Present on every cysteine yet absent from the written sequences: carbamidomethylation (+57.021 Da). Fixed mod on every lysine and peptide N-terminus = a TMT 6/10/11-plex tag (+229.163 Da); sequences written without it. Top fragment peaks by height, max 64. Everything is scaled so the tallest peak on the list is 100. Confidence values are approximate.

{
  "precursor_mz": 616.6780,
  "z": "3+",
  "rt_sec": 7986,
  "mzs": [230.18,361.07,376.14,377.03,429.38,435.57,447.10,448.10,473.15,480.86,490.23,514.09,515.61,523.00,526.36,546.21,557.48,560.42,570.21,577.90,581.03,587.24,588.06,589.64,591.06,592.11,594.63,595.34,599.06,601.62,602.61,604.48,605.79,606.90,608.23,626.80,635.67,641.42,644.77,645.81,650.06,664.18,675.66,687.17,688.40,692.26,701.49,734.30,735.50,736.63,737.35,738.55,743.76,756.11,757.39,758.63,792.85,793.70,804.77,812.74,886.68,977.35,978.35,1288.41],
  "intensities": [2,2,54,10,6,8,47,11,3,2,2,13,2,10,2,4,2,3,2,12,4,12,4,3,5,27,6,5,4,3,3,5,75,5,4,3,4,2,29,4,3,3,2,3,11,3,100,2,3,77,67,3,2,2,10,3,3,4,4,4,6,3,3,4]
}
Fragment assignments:
mz,ion
376.14,y1 +K
447.10,y2 +A
560.42,y3 +L
546.21,y8^2
361.07,b1 +M
757.39,b5
523.00,b8^2 +ESA
587.24,b9^2 +E
644.77,b10^2 +D
701.49,b11^2 +L
736.63,b12^2 +A
377.03,y1 M+1
448.10,y2 M+1
Ranking:
  MVSPIESAEDLAK - confident, 99%
Mods: only the fixed ones; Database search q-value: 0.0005; Neutral mass: 1847.012 Da

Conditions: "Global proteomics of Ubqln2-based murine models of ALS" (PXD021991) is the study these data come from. Species listed for the study: Homo sapiens and Mus musculus. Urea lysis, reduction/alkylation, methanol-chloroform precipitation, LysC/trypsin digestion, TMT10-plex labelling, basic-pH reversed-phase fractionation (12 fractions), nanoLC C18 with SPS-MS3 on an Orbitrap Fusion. Proteins were proteolysed with trypsin. Fragmentation: CID. Low-resolution MS/MS; allow 0.5 m/z on fragment masses.